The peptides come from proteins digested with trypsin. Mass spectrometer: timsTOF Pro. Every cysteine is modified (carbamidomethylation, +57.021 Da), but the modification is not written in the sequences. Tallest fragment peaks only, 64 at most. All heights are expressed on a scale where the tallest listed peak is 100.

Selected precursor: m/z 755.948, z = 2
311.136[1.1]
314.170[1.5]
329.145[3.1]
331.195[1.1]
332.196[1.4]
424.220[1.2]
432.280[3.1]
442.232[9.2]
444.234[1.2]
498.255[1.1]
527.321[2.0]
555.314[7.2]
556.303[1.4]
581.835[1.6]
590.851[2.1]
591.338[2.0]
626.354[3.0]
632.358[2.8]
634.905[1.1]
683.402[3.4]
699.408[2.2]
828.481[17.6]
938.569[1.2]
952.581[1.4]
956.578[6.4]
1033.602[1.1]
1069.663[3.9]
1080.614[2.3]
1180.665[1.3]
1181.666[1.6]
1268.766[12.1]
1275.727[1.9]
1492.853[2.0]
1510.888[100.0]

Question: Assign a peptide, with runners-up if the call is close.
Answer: LEAQLKPVAETLAK
How sure: confident, 99%

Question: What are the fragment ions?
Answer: 1510.888 prec, 828.481 y8, 1268.766 y12, 442.232 b4, 555.314 b5, 956.578 y9, 1069.663 y10, 683.402 b6, 329.145 int(EAQ), 432.280 y4, 632.358 y6, 699.408 y13^2, 590.851 y11-NH3^2, 527.321 a5, 1275.727 b12-H2O, 581.835 b11-H2O^2, 1181.666 b11 M+1, 314.170 b3, 1180.665 b11, 938.569 y9-H2O, 424.220 b4-H2O, 311.136 int(EAQ-H2O), 498.255 int(PVAET)

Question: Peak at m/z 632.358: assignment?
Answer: The ion y6 accounts for m/z 632.358: the last 6 residues (AETLAK), charge 1+.

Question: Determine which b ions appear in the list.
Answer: b3, b4, b5, b6 and b11.

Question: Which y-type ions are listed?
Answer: y4, y6, y8, y9, y10, y12 and y13.